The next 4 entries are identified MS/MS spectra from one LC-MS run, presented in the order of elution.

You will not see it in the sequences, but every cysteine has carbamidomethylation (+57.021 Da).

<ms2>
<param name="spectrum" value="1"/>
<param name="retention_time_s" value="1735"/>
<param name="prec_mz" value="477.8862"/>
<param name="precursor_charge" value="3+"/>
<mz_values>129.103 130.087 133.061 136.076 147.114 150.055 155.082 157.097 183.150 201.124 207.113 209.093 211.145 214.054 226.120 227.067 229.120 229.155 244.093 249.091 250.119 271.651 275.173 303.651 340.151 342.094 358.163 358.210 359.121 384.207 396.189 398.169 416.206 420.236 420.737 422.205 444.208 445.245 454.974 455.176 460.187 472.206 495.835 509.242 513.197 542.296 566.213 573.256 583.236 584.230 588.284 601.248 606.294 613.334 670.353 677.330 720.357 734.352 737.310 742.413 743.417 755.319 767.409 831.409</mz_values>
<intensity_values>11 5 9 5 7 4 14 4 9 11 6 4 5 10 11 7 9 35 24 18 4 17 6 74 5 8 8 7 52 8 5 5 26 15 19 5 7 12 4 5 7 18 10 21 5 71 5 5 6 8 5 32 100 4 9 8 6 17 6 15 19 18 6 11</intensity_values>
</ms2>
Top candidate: DQDLEPGAPSM(ox)GAK (confidence 99%)
PTMs: oxidation on M11; Explained intensity: 75%; Source protein: Bifunctional glutamate/proline--tRNA ligase (EPRS1, P07814)
Assignments: 147.114 = y_1 | 275.173 = y_3 | 422.205 = y_4 | 509.242 = y_5 | 606.294 = y_6 | 303.651 = y_6++ | 677.330 = y_7 | 734.352 = y_8 | 831.409 = y_9 | 416.206 = y_9++ | 244.093 = b_2 | 359.121 = b_3 | 472.206 = b_4 | 601.248 = b_5 | 755.319 = b_7 | 129.103 = y_1-H2O | 130.087 = y_1-NH3 | 201.124 = y_2-NH3 | 358.210 = y_4-CH4SO | 445.245 = y_5-CH4SO | 542.296 = y_6-CH4SO | 588.284 = y_6-H2O | 271.651 = y_6-CH4SO++ | 613.334 = y_7-CH4SO | 670.353 = y_8-CH4SO | 767.409 = y_9-CH4SO | 384.207 = y_9-CH4SO++ | 227.067 = b_2-NH3 | 342.094 = b_3-NH3 | 455.176 = b_4-NH3 | 583.236 = b_5-H2O | 737.310 = b_7-H2O | 444.208 = a_4 | 573.256 = a_5 | 155.082 = PG internal | 226.120 = PGA internal | 229.120 = DL internal | 340.151 = DLE-H2O internal | 358.163 = DLE internal | 460.187 = PSM(ox)GA internal

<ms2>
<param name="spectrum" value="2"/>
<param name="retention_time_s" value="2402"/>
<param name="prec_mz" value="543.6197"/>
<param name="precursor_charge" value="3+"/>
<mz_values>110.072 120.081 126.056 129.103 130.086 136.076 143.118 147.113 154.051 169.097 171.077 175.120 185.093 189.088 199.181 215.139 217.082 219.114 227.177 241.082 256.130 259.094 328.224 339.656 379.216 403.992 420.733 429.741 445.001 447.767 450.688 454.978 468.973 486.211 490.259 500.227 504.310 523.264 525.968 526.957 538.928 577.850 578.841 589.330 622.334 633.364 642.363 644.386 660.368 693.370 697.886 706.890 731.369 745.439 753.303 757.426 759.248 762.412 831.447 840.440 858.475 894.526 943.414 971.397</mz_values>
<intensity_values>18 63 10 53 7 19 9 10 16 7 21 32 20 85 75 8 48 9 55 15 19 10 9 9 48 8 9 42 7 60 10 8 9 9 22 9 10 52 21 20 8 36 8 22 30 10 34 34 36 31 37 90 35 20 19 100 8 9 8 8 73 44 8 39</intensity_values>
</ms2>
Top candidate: SEEEFIHINNKLR (confidence 99%)
PTMs: none; Explained intensity: 36%; Source protein: Lysine--tRNA ligase (KARS1, Q15046)
Assignments: 175.120 = y_1 | 644.386 = y_5 | 894.526 = y_7 | 447.767 = y_7++ | 504.310 = y_8++ | 577.850 = y_9++ | 642.363 = y_10++ | 706.890 = y_11++ | 217.082 = b_2 | 633.364 = y_10-H2O++ | 697.886 = y_11-H2O++ | 762.412 = y_12-H2O++ | 189.088 = a_2 | 110.072 = imm. H | 120.081 = imm. F

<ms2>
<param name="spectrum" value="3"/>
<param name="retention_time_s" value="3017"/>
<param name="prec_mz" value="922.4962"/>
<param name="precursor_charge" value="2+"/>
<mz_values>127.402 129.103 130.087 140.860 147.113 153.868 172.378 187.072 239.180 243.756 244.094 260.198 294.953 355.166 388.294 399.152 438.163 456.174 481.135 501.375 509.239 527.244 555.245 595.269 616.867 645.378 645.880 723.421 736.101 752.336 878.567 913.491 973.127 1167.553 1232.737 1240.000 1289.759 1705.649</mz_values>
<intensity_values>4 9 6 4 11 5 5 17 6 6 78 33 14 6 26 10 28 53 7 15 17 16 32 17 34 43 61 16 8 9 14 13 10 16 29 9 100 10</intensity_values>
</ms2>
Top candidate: (pyro)-QTGEGVGPQEYTLLKLK (confidence 99%)
PTMs: cyclisation to pyroglutamate on the N-terminus; Explained intensity: 81%; Source protein: Leucine--tRNA ligase, cytoplasmic (LARS1, Q9P2J5)
Assignments: 147.113 = y_1 | 260.198 = y_2 | 388.294 = y_3 | 501.375 = y_4 | 878.567 = y_7 | 1232.737 = y_10 | 616.867 = y_10++ | 1289.759 = y_11 | 645.378 = y_11++ | 723.421 = y_13++ | 399.152 = b_4 | 456.174 = b_5 | 555.245 = b_6 | 129.103 = y_1-H2O | 130.087 = y_1-NH3 | 438.163 = b_5-H2O | 527.244 = a_6 | 913.491 = parent-H2O++ | 187.072 = GE internal | 244.094 = GEG internal | 645.880 = y_11++ M+1

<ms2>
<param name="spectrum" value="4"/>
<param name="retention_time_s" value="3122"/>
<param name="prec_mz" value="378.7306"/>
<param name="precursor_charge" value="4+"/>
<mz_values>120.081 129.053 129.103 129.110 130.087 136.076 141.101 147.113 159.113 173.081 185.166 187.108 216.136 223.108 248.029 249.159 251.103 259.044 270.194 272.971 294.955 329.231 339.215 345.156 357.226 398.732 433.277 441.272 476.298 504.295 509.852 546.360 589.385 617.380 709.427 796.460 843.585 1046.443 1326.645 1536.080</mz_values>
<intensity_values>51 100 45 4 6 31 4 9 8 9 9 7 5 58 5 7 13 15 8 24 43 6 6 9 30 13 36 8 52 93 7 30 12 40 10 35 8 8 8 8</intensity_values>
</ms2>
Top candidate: RLSFLVSYIASKK (confidence 99%)
PTMs: none; Explained intensity: 69%; Source protein: Glutamine--tRNA ligase (QARS1, P47897)
Assignments: 147.113 = y_1 | 433.277 = y_4 | 546.360 = y_5 | 709.427 = y_6 | 796.460 = y_7 | 398.732 = y_7++ | 270.194 = b_2 | 357.226 = b_3 | 504.295 = b_4 | 617.380 = b_5 | 129.103 = y_1-H2O | 130.087 = y_1-NH3 | 339.215 = b_3-H2O | 329.231 = a_3 | 476.298 = a_4 | 589.385 = a_5 | 159.113 = VS-CO internal | 187.108 = VS internal | 216.136 = SK internal | 223.108 = SY-CO internal | 251.103 = SY internal | 120.081 = imm. F | 136.076 = imm. Y

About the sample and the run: The biological source of the sample is Homo sapiens. The proteins were cleaved with trypsin. MS/MS fragmentation: HCD.